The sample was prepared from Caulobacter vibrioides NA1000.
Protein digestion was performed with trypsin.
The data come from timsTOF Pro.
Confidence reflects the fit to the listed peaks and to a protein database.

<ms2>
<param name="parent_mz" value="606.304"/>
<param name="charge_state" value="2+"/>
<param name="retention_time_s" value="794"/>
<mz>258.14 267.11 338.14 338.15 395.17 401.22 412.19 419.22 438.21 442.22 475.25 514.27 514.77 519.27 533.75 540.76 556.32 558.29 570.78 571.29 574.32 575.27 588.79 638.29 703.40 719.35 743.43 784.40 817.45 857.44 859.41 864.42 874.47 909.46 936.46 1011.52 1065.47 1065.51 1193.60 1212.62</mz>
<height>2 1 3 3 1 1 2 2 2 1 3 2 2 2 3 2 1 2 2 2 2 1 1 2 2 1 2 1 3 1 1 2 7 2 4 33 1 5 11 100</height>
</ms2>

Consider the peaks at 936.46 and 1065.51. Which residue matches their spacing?
The gap equals 129.05 and corresponds to glutamate (E), which has a residue mass of 129.04.

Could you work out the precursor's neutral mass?
The expression (m/z − 1.00728) × 2 evaluates to 1210.593 Da.

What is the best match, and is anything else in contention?
  AEHGDKVGAAEK (prob. 99%)

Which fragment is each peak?
258.14 = y(2)-H2O | 338.14 = b(3) | 395.17 = b(4) | 438.21 = internal HGDK | 475.25 = y(5) | 556.32 = y(6)-H2O | 570.78 = y(11)++ | 574.32 = y(6) | 638.29 = b(6) | 719.35 = b(7)-H2O | 817.45 = y(8) | 857.44 = y(9)-NH3 | 874.47 = y(9) | 936.46 = b(10) | 1011.52 = y(10) | 1065.51 = b(11)

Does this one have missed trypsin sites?
1, after K6.

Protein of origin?
Chaperone protein DnaK (dnaK, P20442), residues 546 to 557.

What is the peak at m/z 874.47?
mz=874.47; ion=y(9); description=the last 9 residues (GDKVGAAEK), charge 1+

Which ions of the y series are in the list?
y5, y6, y8, y9, y10 and y11.